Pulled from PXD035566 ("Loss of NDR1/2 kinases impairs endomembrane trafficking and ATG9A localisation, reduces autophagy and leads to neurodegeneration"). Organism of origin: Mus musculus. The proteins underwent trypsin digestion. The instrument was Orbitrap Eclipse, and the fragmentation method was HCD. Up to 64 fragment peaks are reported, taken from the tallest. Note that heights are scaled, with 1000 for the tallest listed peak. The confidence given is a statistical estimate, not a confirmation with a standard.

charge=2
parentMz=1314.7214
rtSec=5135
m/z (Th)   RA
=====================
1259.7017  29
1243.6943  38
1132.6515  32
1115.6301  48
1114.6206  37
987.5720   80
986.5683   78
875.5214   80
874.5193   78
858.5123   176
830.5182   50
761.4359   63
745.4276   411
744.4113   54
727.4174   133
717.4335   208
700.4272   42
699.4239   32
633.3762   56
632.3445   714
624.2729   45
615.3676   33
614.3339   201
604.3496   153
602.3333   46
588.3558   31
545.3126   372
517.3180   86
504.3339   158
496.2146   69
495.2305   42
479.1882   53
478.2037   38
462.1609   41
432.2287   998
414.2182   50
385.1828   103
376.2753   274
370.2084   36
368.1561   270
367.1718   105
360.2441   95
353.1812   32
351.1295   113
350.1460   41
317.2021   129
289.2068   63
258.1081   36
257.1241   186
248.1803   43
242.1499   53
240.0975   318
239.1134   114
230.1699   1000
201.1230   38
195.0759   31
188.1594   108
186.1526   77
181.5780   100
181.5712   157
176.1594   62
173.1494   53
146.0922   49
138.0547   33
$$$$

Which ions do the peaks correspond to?
internal LS	201.1230
intact tag	230.1699
internal QE-18	240.0975
internal IQ	242.1499
internal QQ	257.1241
internal QE	258.1081
a1	289.2068
b1	317.2021
internal IQQ	370.2084
y1	376.2753
internal QQQ	385.1828
b2-18	414.2182
b2	432.2287
y2	504.3339
a3	517.3180
b3	545.3126
a4	604.3496
b4-18	614.3339
y3-18	615.3676
b4	632.3445
y3	633.3762
a5	717.4335
b5-18	727.4174
y4-17	744.4113
b5	745.4276
y4	761.4359
a6	830.5182
b6	858.5123
y5	874.5193
y5 M+1	875.5214
b7	986.5683
b7 M+1	987.5720
b8	1114.6206
b8 M+1	1115.6301

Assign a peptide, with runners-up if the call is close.
* [TMT6plex]-SDLSLIQQQQQQQLQEQK[TMT6plex] (confidence 0.99)

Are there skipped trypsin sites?
No, none.

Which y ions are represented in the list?
y1, y2, y3, y4 and y5.

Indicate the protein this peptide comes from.
Isoform 2 of Protein FAM171B (Fam171b, Q14CH0-2), residues 37 to 54.

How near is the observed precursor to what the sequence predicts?
Calculation gives m/z 1314.7215, hence an error of -0.1 ppm.